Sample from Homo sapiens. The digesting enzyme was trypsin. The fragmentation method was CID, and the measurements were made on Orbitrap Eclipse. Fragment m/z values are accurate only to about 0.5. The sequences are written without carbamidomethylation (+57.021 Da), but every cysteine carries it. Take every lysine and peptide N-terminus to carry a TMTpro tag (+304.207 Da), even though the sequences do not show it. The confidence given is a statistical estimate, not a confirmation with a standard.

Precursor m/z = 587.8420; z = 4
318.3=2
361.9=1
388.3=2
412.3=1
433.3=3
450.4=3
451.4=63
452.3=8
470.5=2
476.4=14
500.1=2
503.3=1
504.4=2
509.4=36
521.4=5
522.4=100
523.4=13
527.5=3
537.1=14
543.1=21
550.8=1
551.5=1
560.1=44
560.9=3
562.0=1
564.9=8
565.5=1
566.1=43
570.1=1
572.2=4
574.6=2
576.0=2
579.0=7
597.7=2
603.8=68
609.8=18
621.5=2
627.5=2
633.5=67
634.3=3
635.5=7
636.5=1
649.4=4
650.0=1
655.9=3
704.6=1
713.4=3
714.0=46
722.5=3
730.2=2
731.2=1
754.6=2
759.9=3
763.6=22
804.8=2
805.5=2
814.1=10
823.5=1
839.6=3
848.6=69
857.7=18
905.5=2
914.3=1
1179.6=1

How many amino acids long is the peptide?
It has 13 residues.

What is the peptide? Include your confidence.
KQSTDEEVTSLAK
Conf.: 0.99

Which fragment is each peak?
522.4 -> y2, 848.6 -> b10-H2O++ or b2-NH3, 451.4 -> y1, 714.0 -> b7++, 763.6 -> b8++, 857.7 -> b10++, 523.4 -> y2 13C, 814.1 -> b9++, 452.3 -> y1 13C, 635.5 -> y3, 649.4 -> b6++, 527.5 -> b4++, 722.5 -> y4, 504.4 -> y2-H2O, 636.5 -> y3 13C